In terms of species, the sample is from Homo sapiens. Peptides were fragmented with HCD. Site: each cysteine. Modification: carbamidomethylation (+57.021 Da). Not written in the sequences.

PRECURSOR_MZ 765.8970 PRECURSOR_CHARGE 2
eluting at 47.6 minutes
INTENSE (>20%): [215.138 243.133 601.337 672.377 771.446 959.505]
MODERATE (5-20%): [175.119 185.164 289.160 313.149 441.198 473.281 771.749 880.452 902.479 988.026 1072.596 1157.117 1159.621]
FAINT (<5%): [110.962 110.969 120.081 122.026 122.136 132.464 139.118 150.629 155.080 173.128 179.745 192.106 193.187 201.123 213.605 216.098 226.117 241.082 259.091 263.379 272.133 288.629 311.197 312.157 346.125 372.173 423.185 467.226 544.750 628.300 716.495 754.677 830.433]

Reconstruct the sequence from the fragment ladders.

A precursor at m/z 765.8970 with charge 2+ means a neutral mass of 1529.779 Da.

y ladder, read from the C-terminal end, beginning with water plus a proton (19.018):
y1 175.119: +156.101 = R
y2 289.160: +114.041 = N
y4 473.281: +184.121 = a gap (could be A + L/I, in either order)
y5 601.337: +128.056 = Q
y6 672.377: +71.040 = A
y7 771.446: +99.069 = V
y8 902.479: +131.033 = M
y9 959.505: +57.026 = G
y10 1072.596: +113.091 = L/I
y11 1159.621: +87.025 = S
Gap between the last y ion and the whole peptide (MH+): 371.17 = unidentified residues

b series, read from the N-terminus, starting from a proton (1.007):
b2 243.133: +242.126 = a gap (could be E + L/I, or K + N, in either order)
b3 372.173: +129.040 = E

Reading, N- to C-terminus: [242.126]ESLGMVAQ[184.121]NR (unresolved stretches are given as masses). Leu and Ile weigh the same, so both are written L.

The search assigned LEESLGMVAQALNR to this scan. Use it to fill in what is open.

242.126 Da is LE, whose residues add up to 242.127.
184.121 Da is AL, whose residues add up to 184.121.
Total: 1529.787 Da calculated, 1529.779 Da from the precursor.

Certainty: 99%
Explained peaks: 173.128 is SL-CO internal | 175.119 is y(1) | 201.123 is SL internal | 215.138 is a(2) | 241.082 is EE-H2O internal | 243.133 is b(2) | 259.091 is EE internal | 272.133 is y(2)-NH3 | 289.160 is y(2) | 346.125 is EES internal | 372.173 is b(3) | 441.198 is b(4)-H2O | 473.281 is y(4) | 601.337 is y(5) | 672.377 is y(6) | 771.446 is y(7) | 902.479 is y(8) | 959.505 is y(9) | 1072.596 is y(10) | 1159.621 is y(11)